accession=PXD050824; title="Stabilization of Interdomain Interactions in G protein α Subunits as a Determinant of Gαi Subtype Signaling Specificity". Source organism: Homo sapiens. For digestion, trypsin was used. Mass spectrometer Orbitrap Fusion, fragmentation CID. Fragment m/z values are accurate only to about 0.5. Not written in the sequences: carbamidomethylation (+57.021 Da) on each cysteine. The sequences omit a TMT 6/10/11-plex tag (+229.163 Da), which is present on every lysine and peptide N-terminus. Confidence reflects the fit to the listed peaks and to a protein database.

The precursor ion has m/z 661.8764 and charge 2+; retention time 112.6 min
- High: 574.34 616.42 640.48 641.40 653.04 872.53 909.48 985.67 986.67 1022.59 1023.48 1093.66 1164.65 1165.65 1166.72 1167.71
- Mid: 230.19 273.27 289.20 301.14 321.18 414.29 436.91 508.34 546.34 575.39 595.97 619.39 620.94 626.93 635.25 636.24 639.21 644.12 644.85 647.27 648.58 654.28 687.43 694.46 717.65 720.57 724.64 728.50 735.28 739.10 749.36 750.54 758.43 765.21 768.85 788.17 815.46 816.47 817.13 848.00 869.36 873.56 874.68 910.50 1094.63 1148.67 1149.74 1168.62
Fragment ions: a1 = 273.27, b1 = 301.14, y2-17 = 321.18, b2 = 414.29, y4 = 508.34, a3 = 546.34, b3 = 574.34, b3+i = 575.39, prec-18^2 = 653.04, b4 = 687.43, y6 = 749.36, b5 = 815.46, b5+i = 816.47, b6 = 872.53, b6+i = 873.56, y7 = 909.48, y7+i = 910.50, b7 = 985.67, b7+i = 986.67, y8 = 1022.59, y8+i = 1023.48, b8 = 1148.67, b8+i = 1149.74
Candidate: ALCLQGIYR
Confidence in the match: 99%
Not ruled out: nothing close
Modifications: only the fixed ones | Theoretical neutral mass: 1321.7379 Da | Precursor mass error: +0.2 ppm | Matched intensity: 46% | Backbone bonds with an ion: 8 of 8 | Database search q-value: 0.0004 | Protein: Rho GTPase-activating protein 29 (ARHGAP29, Q52LW3) | Organism: Homo sapiens | Neutral mass: 1321.738 Da | Stretches of unproven order: none